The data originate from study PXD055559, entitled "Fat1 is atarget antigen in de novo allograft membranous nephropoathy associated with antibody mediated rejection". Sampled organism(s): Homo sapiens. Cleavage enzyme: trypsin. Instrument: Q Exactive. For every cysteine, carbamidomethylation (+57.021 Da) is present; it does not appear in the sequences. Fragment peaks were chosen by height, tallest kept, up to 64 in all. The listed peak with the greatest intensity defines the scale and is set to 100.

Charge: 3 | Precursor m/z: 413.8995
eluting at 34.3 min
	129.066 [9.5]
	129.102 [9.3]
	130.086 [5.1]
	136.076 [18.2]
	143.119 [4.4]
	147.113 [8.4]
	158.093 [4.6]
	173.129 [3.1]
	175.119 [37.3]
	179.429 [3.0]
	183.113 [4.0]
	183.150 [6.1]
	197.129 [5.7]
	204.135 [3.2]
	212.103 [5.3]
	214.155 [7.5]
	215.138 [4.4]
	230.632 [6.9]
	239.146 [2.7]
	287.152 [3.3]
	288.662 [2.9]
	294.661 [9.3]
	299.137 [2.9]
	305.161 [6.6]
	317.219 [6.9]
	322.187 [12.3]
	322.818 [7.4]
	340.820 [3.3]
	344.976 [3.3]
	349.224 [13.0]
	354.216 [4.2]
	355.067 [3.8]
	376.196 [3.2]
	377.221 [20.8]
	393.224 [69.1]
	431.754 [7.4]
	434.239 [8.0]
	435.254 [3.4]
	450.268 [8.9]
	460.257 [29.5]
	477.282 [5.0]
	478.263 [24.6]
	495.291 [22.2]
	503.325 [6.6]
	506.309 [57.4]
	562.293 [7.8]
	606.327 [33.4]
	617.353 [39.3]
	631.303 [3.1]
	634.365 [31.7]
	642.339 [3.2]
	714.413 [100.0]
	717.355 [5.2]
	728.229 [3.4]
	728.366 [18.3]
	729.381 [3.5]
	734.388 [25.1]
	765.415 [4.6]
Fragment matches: 136.076 is imm Y; 158.093 is y1-NH3+; 175.119 is y1+; 197.129 is b2-NH3+; 214.155 is b2+; 230.632 is b4-H2O++; 294.661 is b5-H2O++; 305.161 is y2-NH3+; 322.187 is y2+; 349.224 is a3+; 376.196 is y3-NH3+; 377.221 is b3+; 393.224 is y3+; 450.268 is a4+; 460.257 is b4-H2O+; 478.263 is b4+; 506.309 is y4+; 606.327 is b5+; 634.365 is y5+; 717.355 is b6-NH3+; 734.388 is b6+
ID: K[Dimethyl]GYTQQLAFR
Chance of being right: 0.75
Neutral mass: 1238.677 Da